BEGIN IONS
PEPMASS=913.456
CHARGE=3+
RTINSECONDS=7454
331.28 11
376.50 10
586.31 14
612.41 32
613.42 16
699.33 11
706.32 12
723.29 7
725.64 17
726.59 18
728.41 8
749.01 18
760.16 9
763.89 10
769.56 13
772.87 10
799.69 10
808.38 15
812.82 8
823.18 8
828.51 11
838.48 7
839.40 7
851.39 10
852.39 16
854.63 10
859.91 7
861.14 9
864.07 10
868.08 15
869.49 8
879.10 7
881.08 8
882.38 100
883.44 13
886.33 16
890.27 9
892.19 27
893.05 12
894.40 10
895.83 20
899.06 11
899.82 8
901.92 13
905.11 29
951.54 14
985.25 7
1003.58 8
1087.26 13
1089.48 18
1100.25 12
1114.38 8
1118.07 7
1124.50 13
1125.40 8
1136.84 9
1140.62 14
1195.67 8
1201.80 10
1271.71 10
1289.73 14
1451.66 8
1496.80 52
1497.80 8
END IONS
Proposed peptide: (tmt)-GLLVPELYSSPSAAC(cam)IQC(cam)LDC(cam)R [0.90]
PTMs: a TMT 6/10/11-plex tag on the N-terminus, carbamidomethylation on C15, carbamidomethylation on C18 and carbamidomethylation on C21
Molecular formula: C114[13C]4H193N30[15N]O37S3
Calculated mass: 2737.3440 Da
Intensity explained: 22%
Backbone bonds with an ion: 9 of 21
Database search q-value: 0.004
Taxon: Homo sapiens
Observed mass: 2737.346 Da
Fragment matches: 723.29 = y5, 851.39 = y6, 1124.50 = y8, 1195.67 = y9, 769.56 = y13(2+), 812.82 = y14(2+), 894.40 = y15(2+), 612.41 = b4, 838.48 = b6, 951.54 = b7, 1201.80 = b9, 772.87 = b13(2+), 808.38 = b14(2+), 706.32 = y5-NH3, 879.10 = b15-H2O(2+), 613.42 = b4 13C, 1125.40 = y8 13C

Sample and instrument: Sample species: Homo sapiens. Recorded for this sample: fraction: 18. The protease here was trypsin. Spectra were recorded on Orbitrap Fusion Lumos using CID fragmentation. Expect fragment mass errors of up to 0.5 m/z.